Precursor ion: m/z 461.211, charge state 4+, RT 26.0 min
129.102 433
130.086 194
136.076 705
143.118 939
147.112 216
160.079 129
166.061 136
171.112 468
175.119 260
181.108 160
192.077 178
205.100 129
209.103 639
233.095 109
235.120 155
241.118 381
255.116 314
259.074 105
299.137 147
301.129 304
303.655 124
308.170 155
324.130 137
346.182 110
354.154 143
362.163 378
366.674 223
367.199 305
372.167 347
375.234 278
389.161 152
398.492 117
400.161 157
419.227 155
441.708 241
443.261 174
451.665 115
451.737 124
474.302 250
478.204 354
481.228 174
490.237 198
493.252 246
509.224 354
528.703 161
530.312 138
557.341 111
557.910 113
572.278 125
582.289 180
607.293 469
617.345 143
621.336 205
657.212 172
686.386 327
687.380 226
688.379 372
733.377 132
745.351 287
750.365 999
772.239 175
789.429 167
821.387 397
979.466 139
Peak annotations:
ion	m/z
y1	147.112
y4	419.227
y5	582.289
y6	745.351
y7^2	441.708
y8	979.466
y8^2	490.237
y13^3	557.910
b2	171.112
b3	308.170
y1-18	129.102
y1-17	130.086
y8-18^2	481.228
a2	143.118
internal AHY	372.167
imm. Y	136.076
ID: VAHYYDNPHYYSGQK
Reliability: confident, 99%
PTMs: none
Calculated monoisotopic mass: 1840.8169 Da
Intensity explained: 31%
Cleavages seen: 8 of 14
Precursor neutral mass: 1840.815 Da
Stretches of unproven order: V1-A2, Y4-N7, S12-Q14

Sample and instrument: The sample analysed here came from Maribacter sp. MAR_2009_72. Cells pelleted, bead-beating lysis, short SDS-PAGE run, in-gel trypsin digestion, C18 desalting; EASY-nLC 1200 with self-packed C18 column, 85 min gradient, Q Exactive HF data-dependent top 15 acquisition, label-free quantification. Sample details: strain: MAR_2009_72 (DSM 29384); material: cells; medium: HaHa_100V with 0.3 g/L casamino acids; treatment: galactose; dose: 2 g/L; time: harvest at OD600 0.25. The digestion used trypsin. Acquisition details: instrument Q Exactive HF, fragmentation HCD.